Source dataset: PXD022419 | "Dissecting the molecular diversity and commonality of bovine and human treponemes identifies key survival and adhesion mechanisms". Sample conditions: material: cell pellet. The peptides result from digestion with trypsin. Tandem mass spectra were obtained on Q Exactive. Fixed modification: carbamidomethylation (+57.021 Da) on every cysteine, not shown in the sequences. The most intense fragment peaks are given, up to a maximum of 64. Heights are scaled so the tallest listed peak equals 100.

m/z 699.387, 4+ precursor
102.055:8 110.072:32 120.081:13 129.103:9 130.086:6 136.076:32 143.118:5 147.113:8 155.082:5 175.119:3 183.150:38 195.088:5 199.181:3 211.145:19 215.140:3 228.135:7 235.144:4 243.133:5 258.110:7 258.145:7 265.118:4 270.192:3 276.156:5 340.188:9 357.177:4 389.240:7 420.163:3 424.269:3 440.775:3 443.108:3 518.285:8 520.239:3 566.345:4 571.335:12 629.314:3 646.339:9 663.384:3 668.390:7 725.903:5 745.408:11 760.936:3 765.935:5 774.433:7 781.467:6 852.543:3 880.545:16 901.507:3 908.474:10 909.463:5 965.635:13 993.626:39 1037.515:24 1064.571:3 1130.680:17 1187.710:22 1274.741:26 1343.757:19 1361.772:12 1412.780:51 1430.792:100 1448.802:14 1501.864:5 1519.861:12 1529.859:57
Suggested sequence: RIPGFPIVLHGSSSVPIEYVQEIEK
Certainty: very strong, 99%
Elemental formula: C129H204N32O37
Explained intensity: 86%
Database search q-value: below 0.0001
From protein: Class II fructose-1,6-bisphosphate aldolase (fba, A0A0B7GVL6)
Stretches of unproven order: R1-I2, P3-G4, P16-I17
Annotated peaks: 102.055 -> E immonium; 110.072 -> H immonium; 120.081 -> F immonium; 129.103 -> y1-H2O; 130.086 -> y1-NH3; 136.076 -> Y immonium; 147.113 -> y1; 155.082 -> PG internal; 175.119 -> b3-H2O²⁺; 183.150 -> IP-CO internal; 195.088 -> HG internal; 211.145 -> IP internal; 215.140 -> IE-CO internal; 228.135 -> VQ internal; 243.133 -> IE internal; 258.110 -> QE internal; 258.145 -> y2-H2O; 270.192 -> b2; 276.156 -> y2; 340.188 -> PIE internal; 357.177 -> VQE internal; 389.240 -> y3; 424.269 -> b4; 440.775 -> b8²⁺; 518.285 -> y4; 520.239 -> EYVQ internal; 571.335 -> b5; 629.314 -> y5-NH3; 646.339 -> y5; 668.390 -> b6; 745.408 -> y6; 765.935 -> b15-NH3²⁺; 774.433 -> b15²⁺; 781.467 -> b7; 852.543 -> a8; 880.545 -> b8; 908.474 -> y7; 965.635 -> a9; 993.626 -> b9; 1037.515 -> y8; 1130.680 -> b10; 1187.710 -> b11; 1274.741 -> b12; 1343.757 -> b13-H2O; 1361.772 -> b13; 1430.792 -> b14-H2O; 1448.802 -> b14; 1529.859 -> b15-H2O